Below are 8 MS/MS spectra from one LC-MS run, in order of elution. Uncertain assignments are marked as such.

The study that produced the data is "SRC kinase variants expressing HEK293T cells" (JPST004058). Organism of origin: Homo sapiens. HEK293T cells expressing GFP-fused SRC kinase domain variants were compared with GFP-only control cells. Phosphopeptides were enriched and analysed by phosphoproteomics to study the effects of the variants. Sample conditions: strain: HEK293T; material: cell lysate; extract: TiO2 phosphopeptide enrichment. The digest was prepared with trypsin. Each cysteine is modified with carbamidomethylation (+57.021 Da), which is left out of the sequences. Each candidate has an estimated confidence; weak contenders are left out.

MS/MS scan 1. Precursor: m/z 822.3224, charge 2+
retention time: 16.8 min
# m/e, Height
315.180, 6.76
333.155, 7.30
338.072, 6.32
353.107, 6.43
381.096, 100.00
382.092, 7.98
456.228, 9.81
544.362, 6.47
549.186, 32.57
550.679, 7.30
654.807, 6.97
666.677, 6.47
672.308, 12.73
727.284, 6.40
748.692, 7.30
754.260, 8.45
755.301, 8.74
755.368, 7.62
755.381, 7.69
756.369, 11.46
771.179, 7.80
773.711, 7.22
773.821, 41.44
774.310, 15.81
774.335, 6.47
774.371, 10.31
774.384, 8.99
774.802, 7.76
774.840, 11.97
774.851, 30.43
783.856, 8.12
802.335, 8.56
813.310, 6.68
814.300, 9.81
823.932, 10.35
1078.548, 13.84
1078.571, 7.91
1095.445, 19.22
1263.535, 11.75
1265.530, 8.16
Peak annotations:
  755.368 y8
  1095.445 y10 +PY(+79.97)
  1263.535 y12 +PA
  381.096 b2 +HY(+79.97)
  549.186 b4 +PA
  550.679 b9(2+)
  353.107 a2
  813.310 precursor-H2O(2+)
Peptide call: HY(+79.97)PAPY(+79.97)GPGPGQDK (probable)
Elemental formula: C68H96N18O26P2; Theoretical neutral mass: 1642.6218 Da; Share of listed intensity explained: 36%; Species: Homo sapiens; Observed mass: 1642.630 Da

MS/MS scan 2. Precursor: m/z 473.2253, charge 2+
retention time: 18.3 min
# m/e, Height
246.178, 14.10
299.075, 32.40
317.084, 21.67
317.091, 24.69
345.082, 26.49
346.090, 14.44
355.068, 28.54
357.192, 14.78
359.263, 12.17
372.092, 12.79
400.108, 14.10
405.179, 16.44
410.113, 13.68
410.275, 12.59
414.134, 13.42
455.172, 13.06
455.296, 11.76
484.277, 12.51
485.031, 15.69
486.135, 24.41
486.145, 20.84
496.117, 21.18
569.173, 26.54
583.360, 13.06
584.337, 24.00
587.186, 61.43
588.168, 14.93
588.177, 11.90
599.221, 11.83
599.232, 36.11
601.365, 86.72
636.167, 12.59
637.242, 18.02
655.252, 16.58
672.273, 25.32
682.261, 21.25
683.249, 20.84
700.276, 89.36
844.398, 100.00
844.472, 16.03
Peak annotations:
  246.178 y2 +VK
  359.263 y3 +L
  601.365 y5 +QN
  844.398 y6 +Y(+79.97)
  345.082 b2 +TY(+79.97)
  587.186 b4 +QN
  700.276 b5 +L
  455.296 y4-H2O
  584.337 y5-NH3
  569.173 b4-H2O
  682.261 b5-H2O
  683.249 b5-NH3
  317.091 a2
  672.273 a5
  372.092 int. Y(+79.97)Q
  486.135 int. Y(+79.97)QN
  599.221 int. Y(+79.97)QNL
Peptide call: TY(+79.97)QNLVK (probable)
Elemental formula: C39H65N10O15P; Theoretical neutral mass: 944.4368 Da; Share of listed intensity explained: 59%; Species: Homo sapiens; Observed mass: 944.436 Da

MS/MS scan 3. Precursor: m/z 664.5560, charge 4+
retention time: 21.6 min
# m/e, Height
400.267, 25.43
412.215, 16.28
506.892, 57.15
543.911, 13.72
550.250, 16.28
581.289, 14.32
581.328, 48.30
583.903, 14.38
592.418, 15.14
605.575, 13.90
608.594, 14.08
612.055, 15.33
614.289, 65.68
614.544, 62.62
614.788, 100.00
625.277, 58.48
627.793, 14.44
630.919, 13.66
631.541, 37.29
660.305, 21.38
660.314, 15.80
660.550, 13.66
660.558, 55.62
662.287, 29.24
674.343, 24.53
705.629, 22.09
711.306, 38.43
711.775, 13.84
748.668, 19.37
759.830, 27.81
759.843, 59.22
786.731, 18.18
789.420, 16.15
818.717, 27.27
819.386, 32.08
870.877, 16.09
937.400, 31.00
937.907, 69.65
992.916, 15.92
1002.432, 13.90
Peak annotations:
  400.267 y3 +PRK
  711.306 y11(2+)
  759.843 y12(2+) +P
  506.892 y12(3+)
  937.400 y15(2+) +PEE
  625.277 y15(3+)
  748.668 y18(3+) +IQE
  818.717 y20(3+) +PI
  614.289 y20(4+)
  412.215 b5
  992.916 y16-H2O(2+)
  660.305 precursor-NH3(4+)
  581.328 int. PIIQE
  614.544 y20(4+)+i
  660.550 precursor-NH3(4+)+i
  660.558 precursor-NH3(4+)+i
Peptide call: GGSPIIQEPEEPSEHREESS(+79.97)PRK (favoured); else GGSPIIQEPEEPSEHREES(+79.97)SPRK (outside chance); else GGSPIIQEPEEPS(+79.97)EHREESSPRK (outside chance)
Same sequence; the site is what is uncertain.
Species: Homo sapiens; Observed mass: 2654.195 Da

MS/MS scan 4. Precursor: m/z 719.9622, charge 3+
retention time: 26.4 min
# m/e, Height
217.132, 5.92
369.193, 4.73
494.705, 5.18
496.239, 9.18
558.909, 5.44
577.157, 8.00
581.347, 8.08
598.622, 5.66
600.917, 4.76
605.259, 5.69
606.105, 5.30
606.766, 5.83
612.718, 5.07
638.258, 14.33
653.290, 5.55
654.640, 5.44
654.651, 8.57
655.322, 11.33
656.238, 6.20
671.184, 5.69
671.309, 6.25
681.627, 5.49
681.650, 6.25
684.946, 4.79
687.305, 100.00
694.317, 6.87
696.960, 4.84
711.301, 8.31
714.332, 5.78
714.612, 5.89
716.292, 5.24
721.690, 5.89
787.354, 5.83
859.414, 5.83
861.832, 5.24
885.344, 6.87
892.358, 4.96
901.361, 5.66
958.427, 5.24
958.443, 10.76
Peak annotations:
  369.193 y3 +GHR
  581.347 y5 +VI
  892.358 y14-NH3(2+)
  711.301 b6-H3PO4
  687.305 precursor-H3PO4(3+)
Peptide call: DLEFS(+79.97)HS(+79.97)DSRDQVIGHR (outside chance); else DLEFS(+79.97)HSDS(+79.97)RDQVIGHR (outside chance); else DLEFSHS(+79.97)DS(+79.97)RDQVIGHR (outside chance)
Same sequence; the site is what is uncertain.
Observed mass: 2156.865 Da

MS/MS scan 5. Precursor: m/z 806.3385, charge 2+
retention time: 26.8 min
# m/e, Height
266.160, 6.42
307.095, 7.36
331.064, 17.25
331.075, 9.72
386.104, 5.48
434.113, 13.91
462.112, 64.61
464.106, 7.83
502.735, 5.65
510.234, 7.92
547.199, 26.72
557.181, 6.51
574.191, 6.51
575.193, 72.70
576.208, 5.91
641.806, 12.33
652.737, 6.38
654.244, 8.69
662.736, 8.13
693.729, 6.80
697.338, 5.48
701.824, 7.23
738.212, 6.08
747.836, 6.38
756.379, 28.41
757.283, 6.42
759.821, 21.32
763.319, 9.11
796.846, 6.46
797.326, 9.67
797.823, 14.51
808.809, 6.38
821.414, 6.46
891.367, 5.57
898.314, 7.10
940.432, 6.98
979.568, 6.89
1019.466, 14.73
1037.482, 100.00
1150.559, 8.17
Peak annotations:
  697.338 y5
  940.432 y7 +EN
  1037.482 y8 +P
  1150.559 y9 +I
  331.064 b2 +SY(+79.97)
  462.112 b3 +M
  575.193 b4 +I
  266.160 y2-H2O
  1019.466 y8-H2O
  510.234 y8-H2O(2+)
  557.181 b4-H2O
  654.244 b5-H2O
  898.314 b7-NH3
  434.113 a3
  547.199 a4
  797.326 precursor-H2O(2+)
  797.823 precursor-NH3(2+)
Peptide call: SY(+79.97)MIPENEFHHK (probable)
Elemental formula: C69H99N18O23PS; Theoretical neutral mass: 1610.6589 Da; Share of listed intensity explained: 66%; Species: Homo sapiens; Observed mass: 1610.662 Da

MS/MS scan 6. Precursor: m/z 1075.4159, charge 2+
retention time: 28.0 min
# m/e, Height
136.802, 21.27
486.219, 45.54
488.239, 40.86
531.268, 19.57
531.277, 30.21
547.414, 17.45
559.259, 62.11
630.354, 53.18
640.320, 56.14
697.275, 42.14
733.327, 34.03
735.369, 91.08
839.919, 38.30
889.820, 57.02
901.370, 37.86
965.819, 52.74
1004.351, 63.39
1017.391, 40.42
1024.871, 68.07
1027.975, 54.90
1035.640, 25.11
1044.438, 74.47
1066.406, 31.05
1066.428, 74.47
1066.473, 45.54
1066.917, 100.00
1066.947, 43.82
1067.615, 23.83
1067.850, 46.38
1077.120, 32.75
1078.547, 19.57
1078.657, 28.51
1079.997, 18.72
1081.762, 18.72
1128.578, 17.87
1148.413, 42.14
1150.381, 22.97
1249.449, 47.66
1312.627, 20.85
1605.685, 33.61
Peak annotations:
  488.239 y4
  733.327 y6 +NM
  1148.413 y9 +GDY(+79.97)
  1249.449 y10 +T
  901.370 b8
  640.320 b7-H3PO4
  1066.406 precursor-H2O(2+)
  1066.917 precursor-NH3(2+)
Peptide call: VGSES(+79.97)VVYTGDY(+79.97)NMTPDR (uncertain); else VGSESVVY(+79.97)TGDY(+79.97)NMTPDR (outside chance); else VGS(+79.97)ESVVYTGDY(+79.97)NMTPDR (outside chance)
Same sequence; the site is what is uncertain.
Species: Homo sapiens; Observed mass: 2148.817 Da

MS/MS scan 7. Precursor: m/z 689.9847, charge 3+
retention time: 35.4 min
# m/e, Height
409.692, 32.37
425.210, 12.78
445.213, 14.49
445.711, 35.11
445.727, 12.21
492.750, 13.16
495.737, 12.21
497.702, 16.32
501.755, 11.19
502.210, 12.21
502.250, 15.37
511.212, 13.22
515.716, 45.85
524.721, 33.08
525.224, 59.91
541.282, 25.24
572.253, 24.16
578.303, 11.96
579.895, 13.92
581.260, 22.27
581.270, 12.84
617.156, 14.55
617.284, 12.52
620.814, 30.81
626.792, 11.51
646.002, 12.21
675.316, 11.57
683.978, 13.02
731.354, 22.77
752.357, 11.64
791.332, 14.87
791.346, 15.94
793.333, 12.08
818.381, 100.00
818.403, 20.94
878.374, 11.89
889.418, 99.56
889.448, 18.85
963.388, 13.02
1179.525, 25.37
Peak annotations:
  731.354 y5
  818.381 y6 +S
  409.692 y6(2+)
  889.418 y7 +A
  445.213 y7(2+)
  501.755 y8(2+) +I
  752.357 y13(2+)
  791.332 b7
  878.374 b8 +S
  1179.525 b11 +STI
  492.750 y8-H2O(2+)
  524.721 b10-H2O(2+)
  541.282 b11-H3PO4(2+)
  581.260 b11-H2O(2+)
  683.978 precursor-H2O(3+)
  502.210 int. PESST
Peptide call: AKS(+79.97)PTPESSTIASY(+79.97)VTLR (uncertain); else AKSPT(+79.97)PESSTIASY(+79.97)VTLR (outside chance)
Same sequence; the site is what is uncertain.
Species: Homo sapiens; Observed mass: 2066.932 Da

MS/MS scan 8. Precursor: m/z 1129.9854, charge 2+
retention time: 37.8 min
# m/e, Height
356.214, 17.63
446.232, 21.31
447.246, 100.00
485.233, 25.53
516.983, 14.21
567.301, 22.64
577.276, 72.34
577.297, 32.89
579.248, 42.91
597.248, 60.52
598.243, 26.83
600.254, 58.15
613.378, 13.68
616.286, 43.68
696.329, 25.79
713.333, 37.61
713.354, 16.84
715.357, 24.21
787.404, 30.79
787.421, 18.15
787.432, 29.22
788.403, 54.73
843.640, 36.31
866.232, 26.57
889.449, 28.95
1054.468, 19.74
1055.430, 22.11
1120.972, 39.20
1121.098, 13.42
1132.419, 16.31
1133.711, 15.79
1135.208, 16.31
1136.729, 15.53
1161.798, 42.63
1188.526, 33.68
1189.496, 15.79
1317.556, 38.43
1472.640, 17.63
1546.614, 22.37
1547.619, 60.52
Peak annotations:
  446.232 y4
  577.276 y5 +M
  787.421 y7 +PL
  1188.526 y10 +GYT(+79.97)
  1317.556 y11 +E
  1546.614 y13 +ND
  485.233 b5
  713.354 b7 +EV
  597.248 b6-NH3
  696.329 b7-NH3
  1120.972 precursor-H2O(2+)
Peptide call: GANLEEVNDEGYT(+79.97)PLMEAAR (favoured); else GANLEEVNDEGY(+79.97)TPLMEAAR (outside chance)
Same sequence; the site is what is uncertain.
Species: Homo sapiens; Observed mass: 2257.956 Da